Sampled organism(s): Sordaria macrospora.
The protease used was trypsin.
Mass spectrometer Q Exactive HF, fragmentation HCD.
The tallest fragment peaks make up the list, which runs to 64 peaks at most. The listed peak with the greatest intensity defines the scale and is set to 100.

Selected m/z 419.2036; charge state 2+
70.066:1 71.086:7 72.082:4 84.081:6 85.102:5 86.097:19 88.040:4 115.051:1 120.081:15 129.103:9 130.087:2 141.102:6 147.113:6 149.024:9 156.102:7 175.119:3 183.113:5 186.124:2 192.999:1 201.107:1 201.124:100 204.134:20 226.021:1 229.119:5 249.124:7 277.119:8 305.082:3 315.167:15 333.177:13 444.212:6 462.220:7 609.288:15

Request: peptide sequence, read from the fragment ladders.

For precursor m/z 419.2036 and charge 2+: neutral mass 836.393 Da.

Reading from the C-terminal end, the y series starts at water plus a proton (19.018):
y1 147.113: +128.095 = K
y2 204.134: +57.021 = G
y3 333.177: +129.043 = E
y4 462.220: +129.043 = E
y5 609.288: +147.068 = F
Subtracting the last y ion from MH+: 228.11 = a gap that fits D + L/I, or E + V, or M + P (order open)

These singly charged ions give only part of the sequence: <gap 228.11>FEEGK.

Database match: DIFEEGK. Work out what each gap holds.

DI accounts for the 228.11 gap (calc. 228.111).
The peptide's calculated mass is 836.392 Da.

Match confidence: 0.99
Interpreted peaks: a2 (201.124); y2 (204.134); immonium L/I (86.097); immonium F (120.081); y5 (609.288); y3-H2O (315.167); y3 (333.177); y1-H2O (129.103); int(FE) (277.119); y4 (462.220); int(FE-CO) (249.124); y1 (147.113); immonium K-NH3 (84.081); y4-H2O (444.212); b2 (229.119); a1 (88.040); y2-H2O (186.124); y1-NH3 (130.087)